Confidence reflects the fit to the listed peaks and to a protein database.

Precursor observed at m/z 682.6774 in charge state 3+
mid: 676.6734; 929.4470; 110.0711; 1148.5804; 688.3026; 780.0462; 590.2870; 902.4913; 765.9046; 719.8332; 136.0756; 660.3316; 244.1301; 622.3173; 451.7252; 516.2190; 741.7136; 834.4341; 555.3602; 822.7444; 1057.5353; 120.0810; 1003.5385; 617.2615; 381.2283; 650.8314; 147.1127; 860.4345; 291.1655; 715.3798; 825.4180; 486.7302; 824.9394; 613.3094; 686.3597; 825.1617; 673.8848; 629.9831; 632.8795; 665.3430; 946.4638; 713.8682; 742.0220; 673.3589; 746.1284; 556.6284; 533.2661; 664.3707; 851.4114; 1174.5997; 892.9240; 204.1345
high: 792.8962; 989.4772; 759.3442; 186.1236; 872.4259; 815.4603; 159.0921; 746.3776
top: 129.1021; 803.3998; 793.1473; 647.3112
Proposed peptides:
1. SAGYHTAAIGKWGVGGGGQSGK [99%]
Modified residues: none
Calculated mass: 2045.0079 Da
Error: +1.2 ppm
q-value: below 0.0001
Protein: Sulfatase (Amuc_0953, B2UQQ0)
Protein's organism: Akkermansia muciniphila
Precursor neutral mass: 2045.010 Da
Peak identities:
110.0711 Imm-H
129.1021 y1-H2O
136.0756 Imm-Y
147.1127 y1
159.0921 Imm-W
186.1236 y2-H2O
204.1345 y2
244.1301 TAA internal
291.1655 y3
486.7302 y11-NH3²⁺
516.2190 b5
533.2661 y6
590.2870 y7
613.3094 b12-H2O²⁺
617.2615 b6
622.3173 b12²⁺
629.9831 y20³⁺
647.3112 y8
650.8314 b13²⁺
676.6734 parent-H2O³⁺
688.3026 b7
715.3798 y16²⁺
746.3776 y9
759.3442 b8
765.9046 y17²⁺
803.3998 y10
825.4180 y18-H2O²⁺
834.4341 y18²⁺
872.4259 b9
929.4470 b10
989.4772 y11
1057.5353 b11
1174.5997 y13

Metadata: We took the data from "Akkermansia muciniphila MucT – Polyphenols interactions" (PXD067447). Species sampled: Akkermansia muciniphila ATCC BAA-835. Enzymatic digestion was performed using trypsin. Measured on Orbitrap Exploris 480 (HCD).